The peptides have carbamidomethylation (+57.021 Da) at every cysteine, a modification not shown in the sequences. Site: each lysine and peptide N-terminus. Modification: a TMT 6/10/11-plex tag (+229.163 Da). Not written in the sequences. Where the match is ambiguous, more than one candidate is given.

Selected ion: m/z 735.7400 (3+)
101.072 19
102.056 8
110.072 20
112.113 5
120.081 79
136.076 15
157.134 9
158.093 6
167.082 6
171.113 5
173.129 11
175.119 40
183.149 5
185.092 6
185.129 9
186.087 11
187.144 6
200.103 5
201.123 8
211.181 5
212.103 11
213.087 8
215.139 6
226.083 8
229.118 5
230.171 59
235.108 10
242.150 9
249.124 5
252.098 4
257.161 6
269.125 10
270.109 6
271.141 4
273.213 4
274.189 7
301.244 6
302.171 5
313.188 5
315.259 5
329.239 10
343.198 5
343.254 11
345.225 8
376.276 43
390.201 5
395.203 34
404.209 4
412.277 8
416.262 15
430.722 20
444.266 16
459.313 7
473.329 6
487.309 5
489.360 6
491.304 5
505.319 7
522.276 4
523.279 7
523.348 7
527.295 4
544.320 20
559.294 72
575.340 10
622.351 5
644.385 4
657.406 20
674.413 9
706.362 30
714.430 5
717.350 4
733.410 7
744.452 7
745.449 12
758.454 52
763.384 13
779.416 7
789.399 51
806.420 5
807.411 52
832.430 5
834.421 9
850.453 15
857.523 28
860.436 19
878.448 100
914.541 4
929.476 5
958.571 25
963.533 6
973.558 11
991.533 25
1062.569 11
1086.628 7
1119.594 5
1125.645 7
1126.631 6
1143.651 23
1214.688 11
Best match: VDDFTALAGQTVTLQAAVR
Confidence: secure
Modifications: only the fixed ones
Theoretical neutral mass: 2204.2004 Da
Bonds covered: 18 of 18
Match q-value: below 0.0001
Matched peaks:
101.072	Imm-Q
120.081	Imm-F
157.134	int. AL-CO
158.093	y1-NH3+
171.113	int. AV
173.129	int. TV-CO
175.119	y1+
185.129	int. AL
186.087	int. GQ
187.144	int. TL-CO
200.103	int. QA
201.123	int. TV
215.139	int. TL
230.171	intact tag
242.150	int. LQ
249.124	int. FT
257.161	y2-NH3+
271.141	int. QAA
274.189	y2+
301.244	a1+
302.171	int. TVT
313.188	int. LQA
329.239	b1+
343.198	int. TLQ
345.225	y3+
416.262	y4+
444.266	b2+
527.295	y5-NH3+
544.320	y5+
559.294	b3+
657.406	y6+
706.362	b4+
758.454	y7+
779.416	a5+
789.399	b5-H2O+
807.411	b5+
850.453	a6+
857.523	y8+
860.436	b6-H2O+
878.448	b6+
958.571	y9+
963.533	a7+
991.533	b7+
1062.569	b8+
1086.628	y10+
1119.594	b9+
1125.645	y11-H2O+
1126.631	y11-NH3+
1143.651	y11+
1214.688	y12+

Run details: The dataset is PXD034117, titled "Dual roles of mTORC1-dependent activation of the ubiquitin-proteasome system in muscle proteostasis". Source species: Mus musculus. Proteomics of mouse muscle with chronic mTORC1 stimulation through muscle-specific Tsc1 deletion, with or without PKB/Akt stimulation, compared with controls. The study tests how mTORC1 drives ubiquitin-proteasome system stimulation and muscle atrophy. Cleaved with trypsin. The instrument used was Q Exactive HF.